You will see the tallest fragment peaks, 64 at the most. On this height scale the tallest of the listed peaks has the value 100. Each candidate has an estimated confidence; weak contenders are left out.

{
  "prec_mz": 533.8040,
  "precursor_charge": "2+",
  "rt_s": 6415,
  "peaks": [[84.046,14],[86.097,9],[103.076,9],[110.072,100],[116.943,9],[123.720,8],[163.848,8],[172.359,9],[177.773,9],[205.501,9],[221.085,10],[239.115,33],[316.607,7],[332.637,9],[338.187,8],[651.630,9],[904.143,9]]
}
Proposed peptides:
1. THVVLVENR: 75%
Precursor neutral mass: 1065.593 Da
Ion assignments:
- 239.115: b2
- 338.187: b3
- 84.046: immonium E-H2O
- 86.097: immonium L/I
- 110.072: immonium H

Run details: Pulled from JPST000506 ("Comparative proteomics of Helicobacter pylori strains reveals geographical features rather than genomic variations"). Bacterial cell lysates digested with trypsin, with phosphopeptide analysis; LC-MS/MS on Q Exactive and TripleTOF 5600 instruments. Experimental condition: organism: Helicobacter pylori. Digest: trypsin.